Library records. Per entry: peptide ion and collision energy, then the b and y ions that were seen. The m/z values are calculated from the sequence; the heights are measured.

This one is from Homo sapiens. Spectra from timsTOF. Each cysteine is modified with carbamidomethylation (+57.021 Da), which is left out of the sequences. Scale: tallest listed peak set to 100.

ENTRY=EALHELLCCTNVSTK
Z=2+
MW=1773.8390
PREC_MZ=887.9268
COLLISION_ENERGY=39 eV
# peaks
Mz 335.193 Int 100 "y3+" | Mz 548.304 Int 85 "y5+" | Mz 1195.581 Int 72 "y10+" | Mz 314.171 Int 59 "b3+" | Mz 580.273 Int 56 "b5+" | Mz 649.352 Int 42 "y6+" | Mz 1440.661 Int 33 "b12+" | Mz 806.441 Int 25 "b7+" | Mz 966.471 Int 25 "b8+" | Mz 693.357 Int 23 "b6+"
Mz 809.382 Int 21 "y7+" | Mz 1324.624 Int 20 "y11+"

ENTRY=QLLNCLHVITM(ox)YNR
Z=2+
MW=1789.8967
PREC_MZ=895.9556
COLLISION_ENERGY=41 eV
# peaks
Mz 912.461 Int 100 "y7+" | Mz 599.261 Int 98 "y4+" | Mz 879.451 Int 91 "b7+" | Mz 813.392 Int 77 "y6+" | Mz 452.225 Int 48 "y3+" | Mz 1162.604 Int 48 "y9+" | Mz 1049.520 Int 38 "y8+" | Mz 978.519 Int 31 "b8+" | Mz 242.150 Int 30 "b2+"

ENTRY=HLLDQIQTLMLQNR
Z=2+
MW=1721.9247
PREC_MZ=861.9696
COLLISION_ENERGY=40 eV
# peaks
Mz 479.261 Int 100 "b4+" | Mz 1003.535 Int 90 "y8+" | Mz 661.345 Int 75 "y5+" | Mz 720.404 Int 60 "b6+" | Mz 530.305 Int 48 "y4+" | Mz 364.234 Int 45 "b3+" | Mz 1062.594 Int 44 "b9+" | Mz 1244.678 Int 43 "y10+" | Mz 417.220 Int 41 "y3+" | Mz 607.320 Int 41 "b5+"
Mz 774.429 Int 38 "y6+" | Mz 251.150 Int 36 "b2+" | Mz 949.510 Int 36 "b8+" | Mz 1359.705 Int 33 "y11+" | Mz 848.462 Int 32 "b7+" | Mz 1193.635 Int 31 "b10+" | Mz 875.477 Int 31 "y7+" | Mz 1434.777 Int 28 "b12+" | Mz 1472.789 Int 22 "y12+" | Mz 1116.619 Int 19 "y9+"

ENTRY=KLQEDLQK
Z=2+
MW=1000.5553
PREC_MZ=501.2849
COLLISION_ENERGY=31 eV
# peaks
Mz 855.457 Int 100 "b7+" | Mz 873.468 Int 77 "y7+" | Mz 614.314 Int 64 "b5+" | Mz 760.384 Int 64 "y6+" | Mz 275.171 Int 57 "y2+" | Mz 370.245 Int 48 "b3+" | Mz 727.398 Int 41 "b6+" | Mz 242.186 Int 35 "b2+" | Mz 388.255 Int 30 "y3+" | Mz 632.325 Int 24 "y5+"
Mz 499.287 Int 16 "b4+"

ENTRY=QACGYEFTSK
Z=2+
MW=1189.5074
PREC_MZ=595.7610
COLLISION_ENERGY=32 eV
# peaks
Mz 611.304 Int 100 "y5+" | Mz 991.419 Int 82 "y8+" | Mz 774.367 Int 62 "y6+" | Mz 482.261 Int 56 "y4+" | Mz 335.193 Int 46 "y3+" | Mz 709.261 Int 45 "b6+" | Mz 234.145 Int 39 "y2+" | Mz 831.388 Int 36 "y7+" | Mz 360.134 Int 31 "b3+" | Mz 1044.409 Int 24 "b9+"
Mz 1062.456 Int 21 "y9+" | Mz 200.103 Int 20 "b2+" | Mz 957.377 Int 18 "b8+"

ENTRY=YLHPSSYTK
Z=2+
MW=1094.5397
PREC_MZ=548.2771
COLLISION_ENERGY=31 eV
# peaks
Mz 682.341 Int 100 "y6+" | Mz 414.214 Int 59 "b3+" | Mz 819.400 Int 20 "y7+" | Mz 685.330 Int 17 "b6+" | Mz 585.288 Int 16 "y5+" | Mz 277.155 Int 15 "b2+" | Mz 511.266 Int 15 "b4+" | Mz 498.256 Int 14 "y4+" | Mz 411.224 Int 13 "y3+" | Mz 932.484 Int 10 "y8+"
Mz 598.298 Int 9 "b5+" | Mz 248.160 Int 8 "y2+" | Mz 949.441 Int 7 "b8+" | Mz 848.394 Int 6 "b7+"

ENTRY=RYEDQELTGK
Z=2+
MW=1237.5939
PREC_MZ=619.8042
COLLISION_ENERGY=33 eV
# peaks
Mz 675.367 Int 100 "y6+" | Mz 305.182 Int 88 "y3+" | Mz 821.342 Int 54 "b6+" | Mz 1035.474 Int 50 "b8+" | Mz 547.309 Int 44 "y5+" | Mz 934.427 Int 43 "b7+" | Mz 564.241 Int 30 "b4+" | Mz 449.214 Int 28 "b3+" | Mz 418.266 Int 27 "y4+" | Mz 692.300 Int 22 "b5+"
Mz 1092.496 Int 20 "b9+"

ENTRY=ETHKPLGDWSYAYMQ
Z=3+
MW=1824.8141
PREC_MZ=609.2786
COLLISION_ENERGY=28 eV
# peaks
Mz 657.809 Int 100 "b11++" | Mz 693.328 Int 74 "b12++" | Mz 774.859 Int 56 "b13++" | Mz 763.410 Int 45 "b7+" | Mz 576.278 Int 45 "b10++" | Mz 840.380 Int 44 "b14++" | Mz 706.388 Int 43 "b6+" | Mz 278.117 Int 21 "y2+" | Mz 368.156 Int 21 "b3+" | Mz 1151.548 Int 20 "b10+"
Mz 1385.648 Int 13 "b12+"